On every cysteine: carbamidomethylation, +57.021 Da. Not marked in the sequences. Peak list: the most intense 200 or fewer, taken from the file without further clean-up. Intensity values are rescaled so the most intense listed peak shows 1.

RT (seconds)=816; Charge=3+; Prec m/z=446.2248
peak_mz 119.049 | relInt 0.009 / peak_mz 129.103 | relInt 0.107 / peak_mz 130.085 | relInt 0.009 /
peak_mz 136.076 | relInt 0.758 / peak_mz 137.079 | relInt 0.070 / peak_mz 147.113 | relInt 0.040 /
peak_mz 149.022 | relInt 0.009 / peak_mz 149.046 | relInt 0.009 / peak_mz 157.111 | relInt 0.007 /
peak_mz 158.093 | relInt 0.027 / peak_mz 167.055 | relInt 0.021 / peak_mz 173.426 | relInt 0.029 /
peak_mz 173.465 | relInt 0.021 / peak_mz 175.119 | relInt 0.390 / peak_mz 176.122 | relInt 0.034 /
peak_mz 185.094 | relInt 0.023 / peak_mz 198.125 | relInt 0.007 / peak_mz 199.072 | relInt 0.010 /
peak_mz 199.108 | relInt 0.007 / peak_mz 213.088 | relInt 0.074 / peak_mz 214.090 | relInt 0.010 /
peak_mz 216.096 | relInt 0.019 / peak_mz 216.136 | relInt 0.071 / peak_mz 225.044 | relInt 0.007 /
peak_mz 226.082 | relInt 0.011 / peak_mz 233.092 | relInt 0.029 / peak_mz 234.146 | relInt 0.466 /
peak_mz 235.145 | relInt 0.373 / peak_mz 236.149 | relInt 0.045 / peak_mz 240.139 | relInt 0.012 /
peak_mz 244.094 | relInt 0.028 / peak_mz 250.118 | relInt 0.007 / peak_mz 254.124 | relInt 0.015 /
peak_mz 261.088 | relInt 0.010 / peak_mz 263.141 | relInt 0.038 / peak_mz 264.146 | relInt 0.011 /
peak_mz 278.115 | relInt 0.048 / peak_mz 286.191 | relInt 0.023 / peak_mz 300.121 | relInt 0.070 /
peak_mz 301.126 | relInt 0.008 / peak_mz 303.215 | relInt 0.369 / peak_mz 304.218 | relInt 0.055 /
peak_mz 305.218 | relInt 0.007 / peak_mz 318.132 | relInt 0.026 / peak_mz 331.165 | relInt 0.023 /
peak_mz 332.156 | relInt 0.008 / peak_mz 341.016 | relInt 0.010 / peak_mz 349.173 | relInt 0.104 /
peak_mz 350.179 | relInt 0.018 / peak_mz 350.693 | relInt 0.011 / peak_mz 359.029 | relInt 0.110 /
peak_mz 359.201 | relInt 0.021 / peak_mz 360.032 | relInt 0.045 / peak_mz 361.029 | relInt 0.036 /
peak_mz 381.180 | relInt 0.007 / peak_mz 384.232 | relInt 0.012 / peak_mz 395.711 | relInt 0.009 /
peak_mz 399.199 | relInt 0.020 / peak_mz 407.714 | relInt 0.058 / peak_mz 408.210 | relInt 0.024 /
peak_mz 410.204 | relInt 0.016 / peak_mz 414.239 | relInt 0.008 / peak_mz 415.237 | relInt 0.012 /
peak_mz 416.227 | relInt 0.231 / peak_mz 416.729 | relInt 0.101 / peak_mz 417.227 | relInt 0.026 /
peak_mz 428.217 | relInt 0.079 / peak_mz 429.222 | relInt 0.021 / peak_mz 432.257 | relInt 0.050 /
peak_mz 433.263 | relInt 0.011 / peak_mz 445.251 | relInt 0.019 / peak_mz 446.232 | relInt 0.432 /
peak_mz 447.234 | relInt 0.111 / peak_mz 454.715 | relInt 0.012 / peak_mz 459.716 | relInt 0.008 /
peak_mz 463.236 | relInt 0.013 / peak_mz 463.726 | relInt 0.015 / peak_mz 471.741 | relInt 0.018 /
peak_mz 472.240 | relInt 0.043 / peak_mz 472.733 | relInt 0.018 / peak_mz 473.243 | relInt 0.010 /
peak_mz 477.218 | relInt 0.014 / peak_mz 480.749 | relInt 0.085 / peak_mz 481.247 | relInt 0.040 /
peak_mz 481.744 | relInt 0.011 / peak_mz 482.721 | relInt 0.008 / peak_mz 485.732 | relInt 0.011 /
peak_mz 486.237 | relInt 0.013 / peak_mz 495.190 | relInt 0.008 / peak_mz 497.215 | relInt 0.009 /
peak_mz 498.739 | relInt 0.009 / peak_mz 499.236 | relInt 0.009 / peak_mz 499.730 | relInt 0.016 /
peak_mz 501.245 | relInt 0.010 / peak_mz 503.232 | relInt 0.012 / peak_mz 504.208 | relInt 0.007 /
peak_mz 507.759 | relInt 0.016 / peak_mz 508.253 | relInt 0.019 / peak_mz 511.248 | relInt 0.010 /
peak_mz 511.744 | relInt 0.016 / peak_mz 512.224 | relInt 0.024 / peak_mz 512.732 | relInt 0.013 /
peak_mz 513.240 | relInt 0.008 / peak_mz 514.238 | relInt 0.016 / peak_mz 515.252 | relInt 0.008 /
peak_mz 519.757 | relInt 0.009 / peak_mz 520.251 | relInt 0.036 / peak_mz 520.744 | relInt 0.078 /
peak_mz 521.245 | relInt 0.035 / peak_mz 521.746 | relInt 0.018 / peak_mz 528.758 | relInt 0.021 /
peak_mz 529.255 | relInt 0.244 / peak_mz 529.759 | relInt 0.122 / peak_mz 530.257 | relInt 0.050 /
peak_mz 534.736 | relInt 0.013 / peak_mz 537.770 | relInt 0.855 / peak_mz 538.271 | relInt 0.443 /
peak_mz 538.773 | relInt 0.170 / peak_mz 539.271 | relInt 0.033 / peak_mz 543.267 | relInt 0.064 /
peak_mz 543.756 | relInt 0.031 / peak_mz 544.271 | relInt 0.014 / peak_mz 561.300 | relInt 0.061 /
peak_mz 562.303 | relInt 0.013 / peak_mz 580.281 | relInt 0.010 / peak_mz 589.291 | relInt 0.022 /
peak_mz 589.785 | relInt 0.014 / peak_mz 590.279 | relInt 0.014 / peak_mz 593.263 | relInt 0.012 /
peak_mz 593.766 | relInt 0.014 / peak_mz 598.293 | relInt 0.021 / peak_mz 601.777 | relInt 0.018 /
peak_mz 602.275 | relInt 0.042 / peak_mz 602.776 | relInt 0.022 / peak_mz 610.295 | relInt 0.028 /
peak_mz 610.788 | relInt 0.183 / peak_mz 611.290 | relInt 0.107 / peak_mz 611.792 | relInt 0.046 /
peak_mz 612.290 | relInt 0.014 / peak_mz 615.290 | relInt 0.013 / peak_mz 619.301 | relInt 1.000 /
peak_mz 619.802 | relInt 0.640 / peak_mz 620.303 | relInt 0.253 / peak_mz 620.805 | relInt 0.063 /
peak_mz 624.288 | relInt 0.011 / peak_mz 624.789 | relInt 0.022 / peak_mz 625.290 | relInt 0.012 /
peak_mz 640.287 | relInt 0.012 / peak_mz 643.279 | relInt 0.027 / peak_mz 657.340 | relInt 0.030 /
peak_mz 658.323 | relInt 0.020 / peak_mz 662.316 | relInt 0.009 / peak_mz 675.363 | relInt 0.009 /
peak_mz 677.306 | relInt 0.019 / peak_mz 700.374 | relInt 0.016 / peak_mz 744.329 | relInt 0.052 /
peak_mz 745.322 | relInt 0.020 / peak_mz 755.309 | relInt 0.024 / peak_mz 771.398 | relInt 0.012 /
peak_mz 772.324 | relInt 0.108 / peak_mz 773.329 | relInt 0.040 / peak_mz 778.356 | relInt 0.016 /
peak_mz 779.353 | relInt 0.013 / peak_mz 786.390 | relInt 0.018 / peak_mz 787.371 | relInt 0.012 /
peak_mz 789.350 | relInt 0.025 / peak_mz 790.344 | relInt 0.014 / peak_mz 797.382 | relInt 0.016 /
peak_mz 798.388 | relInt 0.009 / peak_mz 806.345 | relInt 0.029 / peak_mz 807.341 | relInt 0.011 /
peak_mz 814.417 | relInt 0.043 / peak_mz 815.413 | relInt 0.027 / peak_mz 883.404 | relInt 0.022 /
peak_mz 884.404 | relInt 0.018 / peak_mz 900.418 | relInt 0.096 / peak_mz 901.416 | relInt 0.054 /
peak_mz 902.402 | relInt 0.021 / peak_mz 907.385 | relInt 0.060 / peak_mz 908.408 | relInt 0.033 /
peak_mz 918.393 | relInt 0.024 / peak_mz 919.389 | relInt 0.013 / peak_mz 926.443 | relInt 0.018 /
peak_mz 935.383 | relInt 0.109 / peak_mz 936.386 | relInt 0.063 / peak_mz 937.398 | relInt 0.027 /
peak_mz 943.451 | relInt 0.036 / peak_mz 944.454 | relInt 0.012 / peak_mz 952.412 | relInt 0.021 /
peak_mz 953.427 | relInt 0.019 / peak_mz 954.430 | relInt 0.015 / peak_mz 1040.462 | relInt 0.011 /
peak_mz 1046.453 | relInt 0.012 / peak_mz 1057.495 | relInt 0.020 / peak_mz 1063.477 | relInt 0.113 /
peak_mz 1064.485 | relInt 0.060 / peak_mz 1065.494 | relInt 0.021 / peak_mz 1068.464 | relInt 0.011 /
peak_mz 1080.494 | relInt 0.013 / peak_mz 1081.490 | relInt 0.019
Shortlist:
1. VYNENREEKR - 99%
Modifications: none; Molecular formula: C55H89N19O20; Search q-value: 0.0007; Protein: 2-hydroxyglutaryl-CoA dehydratase D-component (hgdB, D5RC19); Residues: 169-178; Taxon: Fusobacterium nucleatum; Order not shown by the fragments: none
What each peak is: 136.08 (imm(Y)), 137.08 (imm(Y) iso1), 158.09 (y1-NH3+), 175.12 (y1+), 176.12 (y1+ iso1), 226.08 (int NE-H2O), 235.15 (a2+), 236.15 (a2+ iso1), 244.09 (int NE), 250.12 (int YN-CO), 263.14 (b2+), 264.15 (b2+ iso1), 278.12 (int YN), 286.19 (y2-NH3+), 303.22 (y2+), 304.22 (y2+ iso1), 305.22 (y2+ iso2), 350.69 (y5-NH3++), 359.20 (y5++), 407.71 (y6-NH3++), 415.24 (y3-NH3+), 416.23 (y6++), 416.73 (y6++ iso1), 417.23 (y6++ iso2), 432.26 (y3+), 433.26 (y3+ iso1), 471.74 (y7-H2O++), 472.24 (y7-NH3++), 480.75 (y7++), 481.25 (y7++ iso1), 514.24 (int NENR), 528.76 (y8-H2O++), 529.26 (y8-NH3++), 529.76 (y8-NH3++ iso1), 530.26 (y8-NH3++ iso2), 537.77 (y8++), 538.27 (y8++ iso1), 538.77 (y8++ iso2), 539.27 (y8++ iso3), 561.30 (y4+), 562.30 (y4+ iso1), 610.30 (y9-H2O++), 610.79 (y9-NH3++), 611.29 (y9-NH3++ iso1), 611.79 (y9-NH3++ iso2), 612.29 (y9-NH3++ iso3), 619.30 (y9++), 619.80 (y9++ iso1), 620.30 (y9++ iso2), 620.81 (y9++ iso3), 700.37 (y5-NH3+), 814.42 (y6-NH3+), 815.41 (y6-NH3+ iso1), 943.45 (y7-NH3+), 944.45 (y7-NH3+ iso1), 1057.50 (y8-NH3+)

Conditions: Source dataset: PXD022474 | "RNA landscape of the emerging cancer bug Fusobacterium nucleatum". The biological source of the sample is Fusobacterium nucleatum subsp. nucleatum ATCC 23726. The sample: strain: ATCC 23726. Digest: trypsin. Fragmentation: HCD; instrument: Orbitrap Fusion.